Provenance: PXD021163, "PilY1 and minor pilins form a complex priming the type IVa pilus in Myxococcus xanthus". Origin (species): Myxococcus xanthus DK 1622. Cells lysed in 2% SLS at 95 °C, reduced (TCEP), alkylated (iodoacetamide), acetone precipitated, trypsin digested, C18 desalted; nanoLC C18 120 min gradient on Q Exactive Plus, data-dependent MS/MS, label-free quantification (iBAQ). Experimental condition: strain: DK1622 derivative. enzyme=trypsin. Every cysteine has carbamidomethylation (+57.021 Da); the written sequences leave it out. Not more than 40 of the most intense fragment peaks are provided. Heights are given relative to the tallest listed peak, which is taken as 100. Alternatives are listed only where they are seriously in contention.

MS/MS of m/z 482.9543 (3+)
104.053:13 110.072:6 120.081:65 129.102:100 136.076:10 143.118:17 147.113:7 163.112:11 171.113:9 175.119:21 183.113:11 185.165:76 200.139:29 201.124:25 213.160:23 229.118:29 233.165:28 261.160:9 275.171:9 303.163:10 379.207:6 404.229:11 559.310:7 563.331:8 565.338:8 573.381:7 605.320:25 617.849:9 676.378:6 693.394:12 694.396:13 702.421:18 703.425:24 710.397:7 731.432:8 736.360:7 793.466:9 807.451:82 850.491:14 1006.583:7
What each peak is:
175.119  y1 +R
379.207  y3 +GF
563.331  y5 +AL
710.397  y6 +F
807.451  y7 +P
404.229  y7++
1006.583  y9 +AK
617.849  y11++ +VE
213.160  b2 +VI
559.310  y10-H2O++
185.165  a2
143.118  internal LG-CO
171.113  internal LG
200.139  internal AK
201.124  internal VE-CO
229.118  internal VE
120.081  imm. F
Shortlist:
1) VIVEAKPFALGFR | 0.50
2) VLVEAKPFALGFR | 0.50
I/L variants: identical fragment masses.
Precursor neutral mass: 1445.841 Da